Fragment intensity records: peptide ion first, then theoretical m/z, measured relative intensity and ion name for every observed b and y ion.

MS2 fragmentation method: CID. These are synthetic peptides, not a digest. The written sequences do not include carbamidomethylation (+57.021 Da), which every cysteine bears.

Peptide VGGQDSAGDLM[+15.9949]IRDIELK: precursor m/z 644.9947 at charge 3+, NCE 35
260.197 90 y2
342.177 60 b4
457.204 90 b5
502.324 50 y4
517.289 20 y8^2+
544.236 20 b6
573.831 150 y9^2+
615.273 40 b7
617.350 20 y5
631.345 50 y10^2+
659.855 340 y11^2+
695.374 370 y12^2+
716.330 50 b14^2+
738.890 619 y13^2+
772.872 10 b15^2+
787.322 120 b9
796.403 999 y14^2+
837.394 150 b16^2+
860.433 90 y15^2+
886.536 10 y7
888.943 450 y16^2+
893.936 20 b17^2+
900.406 10 b10
917.454 779 y17^2+

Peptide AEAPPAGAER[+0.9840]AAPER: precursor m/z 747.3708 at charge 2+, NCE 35
401.214 120 y3
472.251 50 y4
537.267 20 b6
543.289 30 y5
594.288 10 b7
611.812 999 y12^2+
647.331 240 y13^2+
665.325 20 b8
700.374 10 y6
794.368 10 b9
829.416 20 y7
900.453 10 y8
957.475 40 y9
1022.490 30 b11
1093.527 100 b12
1125.565 40 y11
1222.617 30 y12

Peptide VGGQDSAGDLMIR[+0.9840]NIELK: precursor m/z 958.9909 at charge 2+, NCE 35
342.177 70 b4
389.239 260 y3
457.204 280 b5
502.324 160 y4
544.236 80 b6
615.273 240 b7
616.366 999 y5
651.858 20 y11^2+
672.295 60 b8
687.376 30 y12^2+
708.333 20 b14^2+
730.893 260 y13^2+
764.875 100 b15^2+
773.452 989 y6
787.322 509 b9
788.406 190 y14^2+
829.396 90 b16^2+
852.435 50 y15^2+
880.946 210 y16^2+
885.938 30 b17^2+
886.536 799 y7
900.406 390 b10
909.457 130 y17^2+
1017.576 739 y8
1031.446 440 b11
1130.660 539 y9
1144.530 669 b12
1245.687 200 y10
1301.615 180 b13
1302.709 989 y11
1373.746 360 y12
1415.658 80 b14
1460.778 350 y13
1528.742 270 b15
1575.805 160 y14
1657.785 150 b16
1770.869 130 b17

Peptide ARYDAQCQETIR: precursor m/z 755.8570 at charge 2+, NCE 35
228.146 40 b2
288.203 30 y2
389.251 140 y3
391.209 30 b3
403.695 20 y6^2+
497.214 10 b8^2+
506.236 769 b4
518.293 60 y4
560.756 30 y9^2+
561.735 20 b9^2+
577.273 60 b5
612.259 20 b10^2+
642.288 10 y10^2+
646.352 90 y5
705.331 120 b6
720.338 60 y11^2+
806.383 170 y6
865.362 50 b7
934.441 130 y7
993.421 70 b8
1005.478 999 y8
1120.505 160 y9
1122.463 270 b9
1223.511 90 b10
1283.568 200 y10
1336.595 140 b11

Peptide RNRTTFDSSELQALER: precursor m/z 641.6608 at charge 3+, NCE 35
264.654 10 b4^2+
271.151 10 b2
304.162 10 y2
315.178 10 b5^2+
388.712 20 b6^2+
417.246 20 y3
446.225 999 b7^2+
488.283 80 y4
489.741 40 b8^2+
528.300 20 b4
533.257 40 b9^2+
597.779 170 b10^2+
616.341 100 y5
629.348 40 b5
654.321 40 b11^2+
718.350 100 b12^2+
729.425 150 y6
753.868 140 b13^2+
810.410 120 b14^2+
826.916 10 y14^2+
858.468 50 y7
874.932 370 b15^2+
883.937 70 y15^2+
891.443 20 b7
945.500 60 y8
1032.532 609 y9
1147.559 20 y10